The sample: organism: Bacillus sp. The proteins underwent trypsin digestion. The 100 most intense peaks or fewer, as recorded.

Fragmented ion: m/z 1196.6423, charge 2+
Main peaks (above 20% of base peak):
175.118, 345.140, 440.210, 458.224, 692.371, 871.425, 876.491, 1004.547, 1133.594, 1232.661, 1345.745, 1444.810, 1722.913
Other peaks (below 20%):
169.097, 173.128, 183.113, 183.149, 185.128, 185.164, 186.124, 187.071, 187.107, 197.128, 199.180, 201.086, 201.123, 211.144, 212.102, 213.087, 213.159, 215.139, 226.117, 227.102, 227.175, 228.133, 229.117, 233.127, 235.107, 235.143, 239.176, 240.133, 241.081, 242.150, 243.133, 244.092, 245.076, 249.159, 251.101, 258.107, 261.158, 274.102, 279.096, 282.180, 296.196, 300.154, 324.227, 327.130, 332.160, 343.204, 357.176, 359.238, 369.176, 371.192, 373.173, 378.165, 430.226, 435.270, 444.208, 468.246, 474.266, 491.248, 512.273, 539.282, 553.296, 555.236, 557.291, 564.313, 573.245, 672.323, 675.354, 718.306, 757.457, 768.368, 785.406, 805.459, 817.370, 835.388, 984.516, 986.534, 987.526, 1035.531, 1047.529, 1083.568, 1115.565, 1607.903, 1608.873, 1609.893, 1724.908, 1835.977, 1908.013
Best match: LVSADAIDYVLVEQAIQEFIR (0.99)
PTMs: none; Formula: C109H174N26O34; Precursor error: +0.6 ppm; Backbone bonds with an ion: 15 of 20; Observed mass: 2391.270 Da
Labelled peaks:
- 169.097: internal VS-H2O
- 175.118: y1
- 185.128: internal AI
- 185.164: a2
- 187.071: internal AD
- 187.107: internal VS
- 201.123: internal ID-CO
- 213.159: b2
- 229.117: internal ID
- 242.150: internal IQ
- 251.101: internal DY-CO
- 258.107: internal EQ
- 261.158: internal FI
- 274.102: internal SAD
- 279.096: internal DY
- 282.180: b3-H2O
- 300.154: internal DAI
- 345.140: internal SADA
- 357.176: internal VEQ
- 371.192: internal IQE
- 373.173: internal VSAD
- 378.165: internal DYV
- 435.270: y3
- 468.246: b5-H2O
- 491.248: internal IDYV
- 539.282: b6-H2O
- 557.291: b6
- 564.313: y4
- 692.371: y5
- 785.406: b8
- 805.459: y6
- 876.491: y7
- 986.534: y8-H2O
- 987.526: y8-NH3
- 1004.547: y8
- 1047.529: b10
- 1133.594: y9
- 1232.661: y10
- 1345.745: y11
- 1444.810: y12
- 1722.913: y14
- 1835.977: y15